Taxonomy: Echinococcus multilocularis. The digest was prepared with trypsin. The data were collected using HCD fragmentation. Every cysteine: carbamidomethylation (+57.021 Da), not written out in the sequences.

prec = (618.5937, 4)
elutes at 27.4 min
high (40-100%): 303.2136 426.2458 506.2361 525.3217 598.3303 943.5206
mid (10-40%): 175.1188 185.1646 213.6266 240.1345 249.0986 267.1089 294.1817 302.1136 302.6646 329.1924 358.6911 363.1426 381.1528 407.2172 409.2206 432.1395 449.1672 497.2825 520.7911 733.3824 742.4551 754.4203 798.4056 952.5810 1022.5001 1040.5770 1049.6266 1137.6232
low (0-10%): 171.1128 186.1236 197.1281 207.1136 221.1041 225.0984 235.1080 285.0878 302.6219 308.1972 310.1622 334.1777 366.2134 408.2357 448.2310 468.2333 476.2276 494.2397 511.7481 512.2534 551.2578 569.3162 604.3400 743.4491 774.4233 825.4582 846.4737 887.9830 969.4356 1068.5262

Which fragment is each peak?
  175.1188 y1
  329.1924 y3
  426.2458 y4
  213.6266 y4++
  497.2825 y5
  598.3303 y6
  754.4203 y8
  825.4582 y9
  267.1089 b2
  381.1528 b3
  494.2397 b4
  551.2578 b5
  774.4233 b14++
  887.9830 b17++
  408.2357 y4-H2O
  409.2206 y4-NH3
  249.0986 b2-H2O
  363.1426 b3-H2O
  476.2276 b4-H2O
  334.1777 internal-VSF

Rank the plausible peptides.
EHNIGPNKKPVVSFVAGVTAPPGR (confidence 99%)
Apparently also in the isolation window: RAYDIPPPPLEVSDKR [z=3] - y2 303.2136, b4 506.2361, y5 604.3400, y6 733.3824, y7 846.4737, y8 943.5206, y9 1040.5770, y10 1137.6232